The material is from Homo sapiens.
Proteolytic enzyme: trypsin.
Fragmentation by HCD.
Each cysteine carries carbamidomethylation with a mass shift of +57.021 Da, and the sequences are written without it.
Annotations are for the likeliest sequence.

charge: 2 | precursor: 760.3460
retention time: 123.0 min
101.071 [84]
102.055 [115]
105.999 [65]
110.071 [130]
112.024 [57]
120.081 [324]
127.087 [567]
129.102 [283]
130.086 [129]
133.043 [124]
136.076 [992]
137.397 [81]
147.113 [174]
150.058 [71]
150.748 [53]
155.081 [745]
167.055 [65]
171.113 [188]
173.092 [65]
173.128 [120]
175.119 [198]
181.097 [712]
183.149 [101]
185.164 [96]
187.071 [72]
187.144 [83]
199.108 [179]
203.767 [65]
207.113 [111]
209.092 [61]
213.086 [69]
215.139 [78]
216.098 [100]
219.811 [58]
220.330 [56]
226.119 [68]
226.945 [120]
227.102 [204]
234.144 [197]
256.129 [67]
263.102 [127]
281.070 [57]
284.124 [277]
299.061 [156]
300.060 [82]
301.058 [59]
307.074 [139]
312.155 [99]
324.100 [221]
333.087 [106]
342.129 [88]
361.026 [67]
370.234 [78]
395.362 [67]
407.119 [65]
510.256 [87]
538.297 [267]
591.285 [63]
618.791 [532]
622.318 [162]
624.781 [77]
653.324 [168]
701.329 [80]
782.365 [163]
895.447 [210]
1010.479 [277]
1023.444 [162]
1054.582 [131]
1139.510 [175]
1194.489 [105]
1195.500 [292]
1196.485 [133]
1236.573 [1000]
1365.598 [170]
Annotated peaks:
m/z 175.119: y1
m/z 538.297: y4
m/z 653.324: y5
m/z 782.365: y6
m/z 895.447: y7
m/z 1010.479: y8
m/z 1139.510: y9
m/z 1236.573: y10
m/z 618.791: y10++
m/z 155.081: b2
m/z 284.124: b3
m/z 127.087: a2
m/z 256.129: a3
m/z 199.108: internal-PE-CO
m/z 209.092: internal-PE-H2O
m/z 227.102: internal-PE
m/z 342.129: internal-PED
m/z 102.055: imm E
m/z 136.076: imm Y
Proposed sequence: GPEPEDLEDLYSR, probability 0.99
Mods: none; Monoisotopic mass: 1518.6838 Da; Precursor mass error: -4.2 ppm; Share of listed intensity explained: 48%; Bond coverage: 9 of 12; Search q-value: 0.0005; Protein: 26S proteasome regulatory subunit 6B (PSMC4, P43686); Species: Homo sapiens; Neutral mass: 1518.677 Da; Termini: one end was not made by the enzyme; Stretches of unproven order: G1-P2, L10-S12